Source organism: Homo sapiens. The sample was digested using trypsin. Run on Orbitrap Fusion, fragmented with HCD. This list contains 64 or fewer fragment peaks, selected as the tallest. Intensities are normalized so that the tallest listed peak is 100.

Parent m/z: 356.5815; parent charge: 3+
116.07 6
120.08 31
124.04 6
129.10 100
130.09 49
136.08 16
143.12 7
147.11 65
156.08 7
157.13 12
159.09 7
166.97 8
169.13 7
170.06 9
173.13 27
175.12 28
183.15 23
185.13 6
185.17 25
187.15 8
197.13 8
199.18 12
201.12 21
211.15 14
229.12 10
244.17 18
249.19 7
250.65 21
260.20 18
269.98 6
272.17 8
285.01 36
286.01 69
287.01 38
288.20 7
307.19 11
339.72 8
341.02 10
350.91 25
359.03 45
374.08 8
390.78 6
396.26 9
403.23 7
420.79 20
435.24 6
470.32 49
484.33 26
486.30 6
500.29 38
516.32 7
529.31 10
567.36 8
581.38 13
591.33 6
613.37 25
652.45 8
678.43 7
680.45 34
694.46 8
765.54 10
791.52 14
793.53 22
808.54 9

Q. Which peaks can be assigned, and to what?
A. 129.10 y1-H2O | 147.11 y1 | 130.09 y1-NH3 | 470.32 y8++ | 350.91 p-NH3+++ | 420.79 y7++ | 260.20 y2 | 211.15 b2-NH3 | 791.52 b7-NH3 | 808.54 b7 | 396.26 b7-NH3++ | 339.72 b6-NH3++ | 187.15 y3++ | 678.43 b6-NH3

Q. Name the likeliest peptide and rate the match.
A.
1. KVTRPLLLK (confident, 99%)

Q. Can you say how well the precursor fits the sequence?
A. The calculated m/z comes out at 356.5815, for an error of 0.0 ppm.